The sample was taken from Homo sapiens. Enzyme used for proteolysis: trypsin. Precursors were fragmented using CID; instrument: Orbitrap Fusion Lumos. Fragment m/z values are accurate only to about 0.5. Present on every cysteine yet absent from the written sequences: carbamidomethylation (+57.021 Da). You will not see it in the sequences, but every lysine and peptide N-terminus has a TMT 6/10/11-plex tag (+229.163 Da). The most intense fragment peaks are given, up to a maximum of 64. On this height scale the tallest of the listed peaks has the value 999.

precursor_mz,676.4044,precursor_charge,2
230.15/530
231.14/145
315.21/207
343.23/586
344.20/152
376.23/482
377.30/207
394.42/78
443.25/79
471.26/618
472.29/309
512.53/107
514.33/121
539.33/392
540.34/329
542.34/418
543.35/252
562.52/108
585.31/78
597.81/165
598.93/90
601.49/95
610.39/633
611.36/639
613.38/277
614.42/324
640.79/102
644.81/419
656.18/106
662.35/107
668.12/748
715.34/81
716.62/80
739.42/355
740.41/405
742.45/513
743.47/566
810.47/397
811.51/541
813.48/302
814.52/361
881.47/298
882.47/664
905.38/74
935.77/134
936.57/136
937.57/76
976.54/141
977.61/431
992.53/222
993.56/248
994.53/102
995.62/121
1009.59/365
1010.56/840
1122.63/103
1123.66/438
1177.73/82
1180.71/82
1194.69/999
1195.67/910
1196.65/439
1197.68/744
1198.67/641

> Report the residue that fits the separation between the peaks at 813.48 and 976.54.
The two peaks differ by 163.06; this matches tyrosine (Y), residue mass 163.06.

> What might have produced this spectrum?
1. LQAAEAYK	99%

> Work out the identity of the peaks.
315.21  a1
343.23  b1
376.23  y1
443.25  a2
471.26  b2
514.33  a3
539.33  y2
542.34  b3
585.31  a4
610.39  y3
613.38  b4
739.42  y4
742.45  b5
810.47  y5
813.48  b6
881.47  y6
976.54  b7
992.53  y7-NH3
1009.59  y7

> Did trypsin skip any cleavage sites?
None were missed.

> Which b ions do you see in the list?
b1, b2, b3, b4, b5, b6 and b7.